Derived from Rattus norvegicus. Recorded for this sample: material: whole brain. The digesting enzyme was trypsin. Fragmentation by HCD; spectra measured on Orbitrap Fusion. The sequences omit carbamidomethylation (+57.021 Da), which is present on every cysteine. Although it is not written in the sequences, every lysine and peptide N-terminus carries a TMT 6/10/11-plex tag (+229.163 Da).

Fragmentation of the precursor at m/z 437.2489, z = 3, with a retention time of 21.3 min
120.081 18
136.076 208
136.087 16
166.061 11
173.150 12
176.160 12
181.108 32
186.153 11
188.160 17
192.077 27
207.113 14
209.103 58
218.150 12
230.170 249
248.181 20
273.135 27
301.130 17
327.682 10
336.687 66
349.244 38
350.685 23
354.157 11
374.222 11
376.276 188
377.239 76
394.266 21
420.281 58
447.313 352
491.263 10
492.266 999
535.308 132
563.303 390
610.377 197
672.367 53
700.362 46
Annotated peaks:
376.276,y(1)
447.313,y(2)
610.377,y(3)
374.222,y(4) 2+
377.239,b(1)
492.266,b(2)
563.303,b(3)
700.362,b(4)
350.685,b(4) 2+
349.244,a(1)
535.308,a(3)
672.367,a(4)
181.108,int. AH-CO
209.103,int. AH
273.135,int. HY-CO
301.130,int. HY
120.081,immonium F
136.076,immonium Y
230.170,tag ion
Assignment: FDAHYAK
Estimated confidence: very strong
Modifications: only the fixed ones
Monoisotopic mass: 1308.7232 Da
Error: +1.3 ppm
Intensity explained: 90%
Bond coverage: 6 of 6
Source protein: Sulfotransferase 1A1 (Sult1a1, P17988)
Neutral mass: 1308.725 Da